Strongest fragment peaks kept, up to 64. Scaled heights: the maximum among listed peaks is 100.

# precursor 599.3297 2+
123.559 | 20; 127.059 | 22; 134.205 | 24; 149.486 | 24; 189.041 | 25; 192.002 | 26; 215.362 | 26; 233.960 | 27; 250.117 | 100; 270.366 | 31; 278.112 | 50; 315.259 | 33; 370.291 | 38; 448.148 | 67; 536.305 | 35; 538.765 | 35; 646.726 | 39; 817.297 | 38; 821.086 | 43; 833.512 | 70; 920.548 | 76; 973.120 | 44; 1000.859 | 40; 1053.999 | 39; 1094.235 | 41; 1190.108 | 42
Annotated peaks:
  536.305 y4
  833.512 y7 +ALL
  920.548 y8 +S
  278.112 b2 +NY
  250.117 a2
Call: NYSALLELFK
Certainty: high, 90%
Close rivals: none in contention
Precursor error: +0.6 ppm
Cleavages seen: 3 of 9
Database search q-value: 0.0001
Neutral mass: 1196.645 Da
Residues the ladder does not order: N1-Y2, A4-L6, E7-K10

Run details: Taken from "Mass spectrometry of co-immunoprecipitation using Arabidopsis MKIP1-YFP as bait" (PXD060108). Sampled organism(s): Arabidopsis thaliana. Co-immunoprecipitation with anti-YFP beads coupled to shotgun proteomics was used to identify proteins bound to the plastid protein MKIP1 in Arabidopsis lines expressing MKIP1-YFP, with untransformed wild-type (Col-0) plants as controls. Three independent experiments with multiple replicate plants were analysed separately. Proteins were cut into peptides with trypsin. Measured on Q Exactive. Charge deconvolution was applied to those fragments whose charge was readable.